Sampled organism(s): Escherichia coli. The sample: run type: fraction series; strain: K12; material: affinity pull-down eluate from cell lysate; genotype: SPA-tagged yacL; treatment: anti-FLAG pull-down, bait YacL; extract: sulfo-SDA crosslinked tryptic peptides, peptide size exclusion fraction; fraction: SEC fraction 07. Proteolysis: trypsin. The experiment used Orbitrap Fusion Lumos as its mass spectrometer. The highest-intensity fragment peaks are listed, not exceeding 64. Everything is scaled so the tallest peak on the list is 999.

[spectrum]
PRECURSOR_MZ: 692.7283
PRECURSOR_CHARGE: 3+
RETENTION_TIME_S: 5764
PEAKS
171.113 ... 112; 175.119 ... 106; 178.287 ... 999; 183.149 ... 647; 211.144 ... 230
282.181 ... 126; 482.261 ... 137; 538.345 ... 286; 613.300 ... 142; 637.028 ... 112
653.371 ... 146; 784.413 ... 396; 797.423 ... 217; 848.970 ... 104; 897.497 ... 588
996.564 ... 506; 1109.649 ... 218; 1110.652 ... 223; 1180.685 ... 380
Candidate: AVPIAEAMLAIVLMDHLLR (99%)
Modified residues: none
Molecular formula: C94H162N24O24S2
Precursor error: -0.2 ppm
Explained intensity: 75%
Bond coverage: 9 of 18
Protein: Chorismate synthase (aroC, P63610)
Residues whose order the peaks leave open: A1-V2, P3-L9, H16-L18
Peak assignments: b2 171.113, y1 175.119, PI-CO internal 183.149, PI internal 211.144, PIA internal 282.181, PIAEA internal 482.261, y4 538.345, PIAEAM internal 613.300, y5 653.371, y6 784.413, y7 897.497, y8 996.564, y9 1109.649, y9 isotope 1110.652, y10 1180.685